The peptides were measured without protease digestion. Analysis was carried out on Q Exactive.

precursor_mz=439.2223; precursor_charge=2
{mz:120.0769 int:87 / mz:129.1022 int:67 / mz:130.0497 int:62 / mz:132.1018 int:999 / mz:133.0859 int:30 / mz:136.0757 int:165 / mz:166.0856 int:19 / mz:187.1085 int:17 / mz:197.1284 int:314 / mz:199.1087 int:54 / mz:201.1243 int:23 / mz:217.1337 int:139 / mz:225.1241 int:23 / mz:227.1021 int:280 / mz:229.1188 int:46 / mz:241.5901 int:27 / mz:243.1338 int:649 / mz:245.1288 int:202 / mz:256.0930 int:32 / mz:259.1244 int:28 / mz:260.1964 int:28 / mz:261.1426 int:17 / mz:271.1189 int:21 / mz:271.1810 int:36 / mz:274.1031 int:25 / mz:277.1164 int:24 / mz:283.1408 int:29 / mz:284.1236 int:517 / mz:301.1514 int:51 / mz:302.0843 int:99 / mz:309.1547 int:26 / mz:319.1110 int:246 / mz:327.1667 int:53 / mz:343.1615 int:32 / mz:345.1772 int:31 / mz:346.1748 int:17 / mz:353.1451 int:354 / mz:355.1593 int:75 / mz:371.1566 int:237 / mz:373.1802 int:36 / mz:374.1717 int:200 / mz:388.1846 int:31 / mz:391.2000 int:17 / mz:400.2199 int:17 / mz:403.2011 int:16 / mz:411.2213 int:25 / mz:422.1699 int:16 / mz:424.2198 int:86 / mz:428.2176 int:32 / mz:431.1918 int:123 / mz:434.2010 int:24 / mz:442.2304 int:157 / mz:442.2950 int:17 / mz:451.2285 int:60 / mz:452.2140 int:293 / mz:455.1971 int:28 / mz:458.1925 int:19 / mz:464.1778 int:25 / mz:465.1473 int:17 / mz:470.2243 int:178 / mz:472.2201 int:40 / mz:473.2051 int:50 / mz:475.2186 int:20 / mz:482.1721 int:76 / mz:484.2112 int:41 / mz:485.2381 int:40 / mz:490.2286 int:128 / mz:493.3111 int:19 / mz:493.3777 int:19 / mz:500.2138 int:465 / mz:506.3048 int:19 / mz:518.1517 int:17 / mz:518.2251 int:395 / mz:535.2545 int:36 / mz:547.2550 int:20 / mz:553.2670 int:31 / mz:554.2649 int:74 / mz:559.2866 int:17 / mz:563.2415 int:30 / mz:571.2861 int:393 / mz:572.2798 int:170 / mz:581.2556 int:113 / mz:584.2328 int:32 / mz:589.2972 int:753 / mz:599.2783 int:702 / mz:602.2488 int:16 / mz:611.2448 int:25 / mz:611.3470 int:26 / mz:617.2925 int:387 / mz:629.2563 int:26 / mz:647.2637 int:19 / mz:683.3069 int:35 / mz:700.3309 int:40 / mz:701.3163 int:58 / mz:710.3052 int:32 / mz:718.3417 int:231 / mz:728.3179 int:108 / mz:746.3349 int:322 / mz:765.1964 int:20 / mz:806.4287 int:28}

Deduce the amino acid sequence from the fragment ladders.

The neutral mass is 876.430 Da for the 2+ precursor at m/z 439.2223.

For the b series, read from the N-terminus and start from a proton (1.007):
b2 245.1288: +244.1215 = a gap that may be F + P, or L/I + M (this step gives no order)
b3 374.1717: +129.0429 = E
b4 431.1918: +57.0201 = G
b5 518.2251: +87.0333 = S
b6 617.2925: +99.0674 = V
b7 746.3349: +129.0424 = E
From the end of the b ladder to the whole peptide (MH+, less water): 113.09 = L/I

Result: [244.1215 Da]EGSVEL, incomplete where a mass is shown. L = Leu or Ile.

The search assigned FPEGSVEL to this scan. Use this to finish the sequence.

FP weighs 244.121, for the gap of 244.1215.
Calculated mass 876.423 Da; observed 876.430 Da.

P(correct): 90%
Lower-ranked matches: PFEGSVEL [5%]
Labelled peaks under the best match: 132.1018 [y1]; 187.1085 [int SV]; 199.1087 [int PE-CO]; 201.1243 [int VE-CO]; 217.1337 [a2]; 227.1021 [int PE]; 229.1188 [int VE]; 243.1338 [y2-H2O]; 245.1288 [b2]; 256.0930 [int EGS-H2O]; 261.1426 [y2]; 274.1031 [int EGS]; 284.1236 [int PEG]; 346.1748 [a3]; 371.1566 [int PEGS]; 374.1717 [b3]; 431.1918 [b4]; 470.2243 [int PEGSV]; 490.2286 [a5]; 500.2138 [b5-H2O]; 518.2251 [b5]; 589.2972 [a6]; 599.2783 [b6-H2O]; 617.2925 [b6]; 718.3417 [a7]; 728.3179 [b7-H2O]; 746.3349 [b7]